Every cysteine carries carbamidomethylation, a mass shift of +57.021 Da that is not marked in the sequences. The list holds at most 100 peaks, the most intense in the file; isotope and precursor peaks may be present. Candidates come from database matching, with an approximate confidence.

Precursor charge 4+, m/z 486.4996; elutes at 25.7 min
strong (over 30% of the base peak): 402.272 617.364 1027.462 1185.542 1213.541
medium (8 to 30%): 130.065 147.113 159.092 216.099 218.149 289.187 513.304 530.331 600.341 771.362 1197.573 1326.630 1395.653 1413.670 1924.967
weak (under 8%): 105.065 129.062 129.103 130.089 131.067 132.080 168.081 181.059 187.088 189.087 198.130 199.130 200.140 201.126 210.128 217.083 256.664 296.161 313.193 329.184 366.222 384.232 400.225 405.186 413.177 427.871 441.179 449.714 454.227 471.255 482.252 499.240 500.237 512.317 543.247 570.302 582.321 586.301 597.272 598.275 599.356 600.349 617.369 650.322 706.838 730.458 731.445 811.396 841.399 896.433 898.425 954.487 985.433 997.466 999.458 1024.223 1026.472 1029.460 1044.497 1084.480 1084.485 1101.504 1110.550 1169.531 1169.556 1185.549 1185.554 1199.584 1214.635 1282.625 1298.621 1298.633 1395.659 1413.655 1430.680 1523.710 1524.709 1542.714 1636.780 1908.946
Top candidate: SESHRPFGEWLSQLAAK, probability 0.99
PTMs: none; Monoisotopic mass: 1941.9697 Da; Precursor error: -0.2 ppm; Share of listed intensity explained: 70%; Measured neutral mass: 1941.969 Da; Order not fixed by the main ion series: S1-E2, S3-H4, P6-F7
Peak labels: {"147.113": "y1", "218.149": "y2", "289.187": "y3", "402.272": "y4", "530.331": "y5", "617.364": "y6", "730.458": "y7", "217.083": "b2", "441.179": "b4", "597.272": "b5", "841.399": "b7", "898.425": "b8", "449.714": "b8++", "1027.462": "b9", "1213.541": "b10", "405.186": "b10+++", "1326.630": "b11", "1413.655": "b12", "771.362": "b13++", "129.103": "y1-H2O", "130.089": "y1-NH3", "200.140": "y2-H2O", "201.126": "y2-NH3", "513.304": "y5-NH3", "599.356": "y6-H2O", "600.341": "y6-NH3", "1395.653": "b12-H2O", "1523.710": "b13-H2O", "1636.780": "b14-H2O", "189.087": "a2", "413.177": "a4", "1185.549": "a10", "1298.633": "a11", "482.252": "precursor-NH3++++", "216.099": "SQ internal", "329.184": "LSQ internal", "159.092": "W immonium", "1524.709": "b13-H2O iso1"}

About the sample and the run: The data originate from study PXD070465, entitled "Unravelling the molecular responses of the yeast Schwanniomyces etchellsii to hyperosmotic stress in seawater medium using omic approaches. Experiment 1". Sample conditions: organism: Schwanniomyces etchellsii; strain: CECT 11406; material: yeast cells. Digest: trypsin. Measured on TripleTOF 6600+.